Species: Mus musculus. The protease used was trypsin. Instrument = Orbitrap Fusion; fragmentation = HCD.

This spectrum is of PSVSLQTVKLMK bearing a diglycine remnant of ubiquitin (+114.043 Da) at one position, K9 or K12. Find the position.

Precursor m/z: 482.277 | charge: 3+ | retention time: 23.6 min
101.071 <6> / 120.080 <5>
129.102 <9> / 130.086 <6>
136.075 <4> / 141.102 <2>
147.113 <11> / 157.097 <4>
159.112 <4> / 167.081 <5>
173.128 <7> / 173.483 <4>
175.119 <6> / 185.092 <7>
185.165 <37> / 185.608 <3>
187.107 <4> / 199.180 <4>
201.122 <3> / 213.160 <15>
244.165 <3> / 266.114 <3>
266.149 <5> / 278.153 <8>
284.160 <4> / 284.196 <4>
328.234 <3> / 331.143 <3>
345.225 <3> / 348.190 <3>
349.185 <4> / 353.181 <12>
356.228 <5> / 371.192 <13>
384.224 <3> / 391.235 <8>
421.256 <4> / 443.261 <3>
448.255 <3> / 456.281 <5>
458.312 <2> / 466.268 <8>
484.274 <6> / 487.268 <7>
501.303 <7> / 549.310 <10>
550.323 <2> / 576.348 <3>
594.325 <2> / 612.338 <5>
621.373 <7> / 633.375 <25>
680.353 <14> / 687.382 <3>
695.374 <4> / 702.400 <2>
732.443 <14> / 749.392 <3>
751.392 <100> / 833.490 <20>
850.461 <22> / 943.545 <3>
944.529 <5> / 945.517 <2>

The site is K9: PSVSLQTVK[GG]LMK. Evidence: y(1) at 147.113, y(2) at 278.153 and y(3) at 391.235. Fits K9. Does not fit K12.

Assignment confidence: very high, 99%
Peaks accounted for: 101.071 is immonium Q; 129.102 is y(1)-H2O; 130.086 is y(1)-NH3; 147.113 is y(1); 157.097 is a(2); 167.081 is b(2)-H2O; 185.092 is b(2); 266.149 is b(3)-H2O; 278.153 is y(2); 284.160 is b(3); 353.181 is b(4)-H2O; 371.192 is b(4); 391.235 is y(3); 443.261 is TVK[GG] internal; 456.281 is a(5); 466.268 is b(5)-H2O; 484.274 is b(5); 487.268 is K[GG]LM internal; 594.325 is b(6)-H2O; 612.338 is b(6); 633.375 is y(4); 695.374 is b(7)-H2O; 732.443 is y(5); 833.490 is y(6); 943.545 is y(7)-H2O; 944.529 is y(7)-NH3